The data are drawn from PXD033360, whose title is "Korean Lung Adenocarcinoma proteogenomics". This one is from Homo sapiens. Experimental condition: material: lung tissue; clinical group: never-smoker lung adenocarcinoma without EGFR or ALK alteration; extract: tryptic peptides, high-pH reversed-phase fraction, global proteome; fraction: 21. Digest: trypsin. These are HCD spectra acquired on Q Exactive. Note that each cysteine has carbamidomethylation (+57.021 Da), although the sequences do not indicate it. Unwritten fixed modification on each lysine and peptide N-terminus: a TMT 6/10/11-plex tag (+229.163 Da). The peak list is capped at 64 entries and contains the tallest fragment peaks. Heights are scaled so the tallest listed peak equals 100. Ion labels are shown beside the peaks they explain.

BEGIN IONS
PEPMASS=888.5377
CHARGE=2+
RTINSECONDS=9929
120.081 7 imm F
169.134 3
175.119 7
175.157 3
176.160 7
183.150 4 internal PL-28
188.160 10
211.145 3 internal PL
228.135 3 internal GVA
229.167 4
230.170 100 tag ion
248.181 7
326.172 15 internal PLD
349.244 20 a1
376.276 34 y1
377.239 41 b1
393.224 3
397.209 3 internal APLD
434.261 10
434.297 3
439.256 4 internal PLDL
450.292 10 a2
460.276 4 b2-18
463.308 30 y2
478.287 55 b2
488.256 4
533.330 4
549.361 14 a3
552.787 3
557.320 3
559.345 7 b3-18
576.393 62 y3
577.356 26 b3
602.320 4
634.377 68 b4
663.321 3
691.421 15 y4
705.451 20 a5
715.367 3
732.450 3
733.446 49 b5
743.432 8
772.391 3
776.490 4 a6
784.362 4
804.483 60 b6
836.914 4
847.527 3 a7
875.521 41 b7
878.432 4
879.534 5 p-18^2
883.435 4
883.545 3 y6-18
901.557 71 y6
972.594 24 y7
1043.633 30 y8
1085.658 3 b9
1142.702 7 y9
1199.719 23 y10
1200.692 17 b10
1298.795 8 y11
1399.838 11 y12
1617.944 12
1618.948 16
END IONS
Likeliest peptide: FTVGVAAPLDLSK [99%]
Monoisotopic mass: 1775.0599 Da | Residues the ladder does not order: P8-L9